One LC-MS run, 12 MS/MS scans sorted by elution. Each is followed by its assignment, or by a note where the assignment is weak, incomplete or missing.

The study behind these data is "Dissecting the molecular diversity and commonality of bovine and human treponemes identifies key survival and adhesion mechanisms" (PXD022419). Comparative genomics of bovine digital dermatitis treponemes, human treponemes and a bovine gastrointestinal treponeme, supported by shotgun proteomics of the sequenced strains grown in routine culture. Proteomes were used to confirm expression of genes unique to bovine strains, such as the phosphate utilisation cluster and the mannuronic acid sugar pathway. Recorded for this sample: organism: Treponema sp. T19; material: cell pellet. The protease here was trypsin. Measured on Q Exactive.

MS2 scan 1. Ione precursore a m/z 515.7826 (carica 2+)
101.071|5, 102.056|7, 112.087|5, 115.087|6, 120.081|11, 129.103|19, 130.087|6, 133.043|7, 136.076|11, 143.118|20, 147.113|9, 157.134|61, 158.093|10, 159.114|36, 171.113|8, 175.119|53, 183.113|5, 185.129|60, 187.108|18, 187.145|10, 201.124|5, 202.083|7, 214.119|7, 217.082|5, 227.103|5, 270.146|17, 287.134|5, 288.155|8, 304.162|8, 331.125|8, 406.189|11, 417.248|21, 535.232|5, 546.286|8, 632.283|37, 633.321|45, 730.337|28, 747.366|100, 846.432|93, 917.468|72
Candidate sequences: unknown

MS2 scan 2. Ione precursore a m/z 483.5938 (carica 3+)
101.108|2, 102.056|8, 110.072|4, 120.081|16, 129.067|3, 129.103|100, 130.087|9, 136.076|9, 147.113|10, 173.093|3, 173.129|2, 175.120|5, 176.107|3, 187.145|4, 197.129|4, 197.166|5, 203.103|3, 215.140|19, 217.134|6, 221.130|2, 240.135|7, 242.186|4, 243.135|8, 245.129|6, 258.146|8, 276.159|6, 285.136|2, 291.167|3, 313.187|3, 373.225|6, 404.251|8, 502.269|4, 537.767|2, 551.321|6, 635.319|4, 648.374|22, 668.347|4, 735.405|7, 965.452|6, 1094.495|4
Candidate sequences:
- NTNELKLAC[Carbamidomethyl]KEK with an M+1 precursor - more likely than not
Ion assignments:
imm. K 101.108
imm. E 102.056
y1-18 129.103
y1-17 130.087
y1 147.113
y2-18 258.146
y2 276.159
y3 404.251
y5 635.319

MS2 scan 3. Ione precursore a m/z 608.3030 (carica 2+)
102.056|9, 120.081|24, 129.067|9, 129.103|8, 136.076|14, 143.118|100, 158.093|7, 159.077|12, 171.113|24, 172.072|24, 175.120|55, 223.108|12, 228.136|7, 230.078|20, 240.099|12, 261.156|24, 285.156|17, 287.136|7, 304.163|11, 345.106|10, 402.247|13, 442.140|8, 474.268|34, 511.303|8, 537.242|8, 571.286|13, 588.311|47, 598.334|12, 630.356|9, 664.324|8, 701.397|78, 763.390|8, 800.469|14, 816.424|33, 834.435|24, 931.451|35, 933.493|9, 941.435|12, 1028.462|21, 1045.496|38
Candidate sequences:
- GLNDDLNGLER - more likely than not
Ion assignments:
imm. E 102.056
a2 143.118
y1-17 158.093
b2 171.113
NG internal 172.072
y1 175.120
LN internal 228.136
ND internal 230.078
b3 285.156
y2-17 287.136
y2 304.163
NDD internal 345.106
y4 474.268
y5-17 571.286
y5 588.311
y6 701.397
y7 816.424
y8 931.451
y9-17 1028.462
y9 1045.496

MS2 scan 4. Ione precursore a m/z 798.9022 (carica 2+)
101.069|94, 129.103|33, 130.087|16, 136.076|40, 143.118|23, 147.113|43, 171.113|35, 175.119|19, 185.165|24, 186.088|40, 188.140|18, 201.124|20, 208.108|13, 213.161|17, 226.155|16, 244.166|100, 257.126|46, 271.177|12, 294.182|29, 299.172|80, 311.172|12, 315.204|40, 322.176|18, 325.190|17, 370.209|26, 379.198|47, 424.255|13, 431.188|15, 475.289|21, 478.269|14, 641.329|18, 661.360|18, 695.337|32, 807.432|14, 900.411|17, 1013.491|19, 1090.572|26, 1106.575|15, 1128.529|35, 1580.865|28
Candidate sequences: not identified

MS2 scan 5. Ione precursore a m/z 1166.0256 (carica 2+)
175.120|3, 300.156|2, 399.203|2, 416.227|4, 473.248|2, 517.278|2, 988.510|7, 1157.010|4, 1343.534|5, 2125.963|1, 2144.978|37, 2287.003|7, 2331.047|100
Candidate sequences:
- ADIAQTFGSGEEDESAAITPSGR with a sodium ion in place of a proton (+21.982 Da); the site is not settled - about even
Ion assignments:
y1 175.120
b3 300.156
y4-17 399.203
y4 416.227
y5 517.278
y10 988.510
prec-18^2 1157.010
b13 1343.534
y21 2144.978
prec 2331.047

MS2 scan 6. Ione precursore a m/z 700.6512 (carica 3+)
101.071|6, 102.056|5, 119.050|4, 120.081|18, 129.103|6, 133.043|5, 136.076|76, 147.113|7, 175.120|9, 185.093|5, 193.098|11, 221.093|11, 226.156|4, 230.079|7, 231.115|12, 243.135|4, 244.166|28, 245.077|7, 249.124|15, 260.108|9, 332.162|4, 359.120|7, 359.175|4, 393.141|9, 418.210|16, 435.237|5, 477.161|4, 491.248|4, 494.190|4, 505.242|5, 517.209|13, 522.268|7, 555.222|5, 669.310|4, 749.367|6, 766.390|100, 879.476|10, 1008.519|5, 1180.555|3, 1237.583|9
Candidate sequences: unknown

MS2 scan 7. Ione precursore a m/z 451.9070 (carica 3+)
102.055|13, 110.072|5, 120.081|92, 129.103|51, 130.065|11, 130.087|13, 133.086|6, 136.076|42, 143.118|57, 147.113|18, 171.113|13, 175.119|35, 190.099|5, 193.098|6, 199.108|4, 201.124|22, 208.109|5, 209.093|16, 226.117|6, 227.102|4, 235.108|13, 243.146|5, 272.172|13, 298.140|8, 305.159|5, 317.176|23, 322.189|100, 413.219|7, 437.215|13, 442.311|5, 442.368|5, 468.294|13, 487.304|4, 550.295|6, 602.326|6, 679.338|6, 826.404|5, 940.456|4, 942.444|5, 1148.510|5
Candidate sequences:
- AVNKNFELDFR with an M+1 precursor - almost certain
Ion assignments:
imm. E 102.055
imm. F 120.081
a2 143.118
b2 171.113
y1 175.119
NK internal 243.146
y2-17 305.159
y2 322.189
y3 437.215
y4 550.295
y5 679.338
y6 826.404
y7 940.456

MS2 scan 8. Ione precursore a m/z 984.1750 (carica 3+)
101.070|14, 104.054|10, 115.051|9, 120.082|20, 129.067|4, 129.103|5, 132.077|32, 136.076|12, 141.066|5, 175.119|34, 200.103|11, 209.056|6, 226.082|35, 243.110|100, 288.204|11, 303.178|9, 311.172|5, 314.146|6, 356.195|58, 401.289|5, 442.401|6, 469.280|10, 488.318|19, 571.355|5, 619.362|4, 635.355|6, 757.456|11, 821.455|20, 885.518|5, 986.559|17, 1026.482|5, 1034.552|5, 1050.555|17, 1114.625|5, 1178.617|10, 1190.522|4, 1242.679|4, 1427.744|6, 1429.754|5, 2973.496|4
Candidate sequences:
- NQILTQSGTAMLAQANQQTQSVM[Oxidation]SLLR with an M+2 precursor - highly likely
Ion assignments:
imm. Q 101.070
imm. M 104.054
y1 175.119
AQ internal 200.103
b2-17 226.082
b2 243.110
y2 288.204
QAN internal 314.146
b3 356.195
y3 401.289
b4 469.280
y4 488.318
y5-64 571.355
y5 635.355
y7-64 757.456
y7 821.455
y8-64 885.518
y9-64 986.559
y9 1050.555
y10-64 1114.625
y10 1178.617
y11-64 1242.679

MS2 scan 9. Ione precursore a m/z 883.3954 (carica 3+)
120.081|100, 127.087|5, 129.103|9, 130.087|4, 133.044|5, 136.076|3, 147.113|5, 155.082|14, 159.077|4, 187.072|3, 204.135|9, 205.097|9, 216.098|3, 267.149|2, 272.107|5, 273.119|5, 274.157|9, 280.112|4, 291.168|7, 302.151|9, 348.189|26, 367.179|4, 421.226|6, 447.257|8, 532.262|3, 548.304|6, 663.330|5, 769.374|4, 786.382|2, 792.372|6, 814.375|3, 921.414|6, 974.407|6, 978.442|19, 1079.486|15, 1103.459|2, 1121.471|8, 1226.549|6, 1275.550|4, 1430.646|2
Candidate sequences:
- C[Pyro-carbamidomethyl]KIEGSGVC[Carbamidomethyl]FPGFFTGEEDTVGSGK - more likely than not
Ion assignments:
imm. F 120.081
PG-28 internal 127.087
y1-18 129.103
y1-17 130.087
imm. C(cam) 133.044
y1 147.113
PG internal 155.082
TG internal 159.077
EG internal 187.072
y2 204.135
GF internal 205.097
b2 272.107
y3 291.168
FPG internal 302.151
y4 348.189
b3-18 367.179
y5 447.257
y6 548.304
y7 663.330
a8 786.382
y8 792.372
b8 814.375
y9 921.414
b9 974.407
y10 978.442
y11 1079.486
b10-18 1103.459
b10 1121.471
y12 1226.549
b12 1275.550
y14 1430.646

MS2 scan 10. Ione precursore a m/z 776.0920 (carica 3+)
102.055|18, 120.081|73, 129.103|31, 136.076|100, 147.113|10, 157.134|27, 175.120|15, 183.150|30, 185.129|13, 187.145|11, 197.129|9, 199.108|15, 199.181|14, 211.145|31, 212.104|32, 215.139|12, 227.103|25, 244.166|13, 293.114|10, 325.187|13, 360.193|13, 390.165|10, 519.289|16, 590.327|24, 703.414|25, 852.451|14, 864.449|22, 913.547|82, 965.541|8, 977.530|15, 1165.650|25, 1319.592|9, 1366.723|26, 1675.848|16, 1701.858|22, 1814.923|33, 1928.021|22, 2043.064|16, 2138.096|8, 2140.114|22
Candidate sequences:
- FPYVIGYGLTETAPLIAGSTVR with an M+1 precursor - about even
Ion assignments:
imm. E 102.055
imm. F 120.081
imm. Y 136.076
y1 175.120
PYV internal 360.193
y5 519.289
y6 590.327
y7 703.414
y9 913.547

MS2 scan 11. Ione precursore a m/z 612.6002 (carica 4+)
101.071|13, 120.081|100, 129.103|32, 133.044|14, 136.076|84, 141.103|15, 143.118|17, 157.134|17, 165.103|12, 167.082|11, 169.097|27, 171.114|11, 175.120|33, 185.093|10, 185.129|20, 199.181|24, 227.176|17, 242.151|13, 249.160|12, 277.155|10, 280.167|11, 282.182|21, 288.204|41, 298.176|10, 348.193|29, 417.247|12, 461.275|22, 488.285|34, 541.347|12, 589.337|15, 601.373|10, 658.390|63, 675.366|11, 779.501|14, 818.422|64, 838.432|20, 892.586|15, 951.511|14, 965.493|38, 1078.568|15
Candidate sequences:
- VAM[Oxidation]KEQVLGLPSILIYVDGEKK with an M+1 precursor - highly likely
Ion assignments:
imm. Q 101.071
y1-18 129.103
imm. Y 136.076
a2 143.118
b2 171.114
LPS-18 internal 280.167
LPS internal 298.176
y4 461.275
y10^2 589.337
y6 675.366
y7 838.432
y8 951.511

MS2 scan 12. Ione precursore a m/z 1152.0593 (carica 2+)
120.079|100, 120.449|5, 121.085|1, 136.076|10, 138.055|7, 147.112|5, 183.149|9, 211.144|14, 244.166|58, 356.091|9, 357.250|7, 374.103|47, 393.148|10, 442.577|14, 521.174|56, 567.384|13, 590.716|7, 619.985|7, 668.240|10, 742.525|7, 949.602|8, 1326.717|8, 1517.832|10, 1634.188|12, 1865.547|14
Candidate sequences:
- C[Pyro-carbamidomethyl]TEFFIYDNYSAIEPILPK - about even
Ion assignments:
imm. F 120.079
imm. Y 136.076
y1 147.112
PI-28 internal 183.149
PI internal 211.144
y2 244.166
b3-18 356.091
y3 357.250
b3 374.103
b4 521.174
y5 567.384
b5 668.240